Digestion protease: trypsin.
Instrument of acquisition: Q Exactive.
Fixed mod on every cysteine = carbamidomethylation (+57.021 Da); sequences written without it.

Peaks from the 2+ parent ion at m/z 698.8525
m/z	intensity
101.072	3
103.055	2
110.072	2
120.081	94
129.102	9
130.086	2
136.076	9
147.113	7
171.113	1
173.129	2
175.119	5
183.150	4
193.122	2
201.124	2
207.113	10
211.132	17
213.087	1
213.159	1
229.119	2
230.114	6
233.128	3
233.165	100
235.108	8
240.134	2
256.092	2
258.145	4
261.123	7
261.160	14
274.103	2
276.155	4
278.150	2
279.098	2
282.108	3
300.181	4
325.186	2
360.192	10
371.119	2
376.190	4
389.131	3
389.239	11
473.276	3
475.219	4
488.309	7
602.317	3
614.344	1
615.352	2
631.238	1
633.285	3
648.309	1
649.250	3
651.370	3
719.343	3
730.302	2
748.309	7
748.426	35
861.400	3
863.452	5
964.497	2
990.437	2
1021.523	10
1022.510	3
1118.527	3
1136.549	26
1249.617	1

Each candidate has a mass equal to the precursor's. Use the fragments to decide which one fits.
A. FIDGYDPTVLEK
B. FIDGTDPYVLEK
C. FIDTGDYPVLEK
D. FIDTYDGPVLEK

B fits best. Matches (b and y ions) = 10 for A, 13 for B, 11 for C and 9 for D.

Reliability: 0.99
Peaks accounted for:
mz,ion
120.08,Imm-F
129.10,y1-H2O
130.09,y1-NH3
136.08,Imm-Y
147.11,y1
201.12,internal-ID-CO
213.09,internal-DP
213.16,internal-VL
229.12,internal-ID
233.13,internal-PY-CO
233.17,a2
256.09,internal-DGT-H2O
258.15,y2-H2O
261.12,internal-PY
261.16,b2
274.10,internal-DGT
276.16,y2
360.19,internal-PYV
376.19,b3
389.13,internal-DGTD
389.24,y3
473.28,internal-PYVL
475.22,internal-DPYV
488.31,y4
602.32,internal-PYVLE
651.37,y5
748.43,y6
863.45,y7
964.50,y8
1021.52,y9
1118.53,y10-H2O
1136.55,y10
1249.62,y11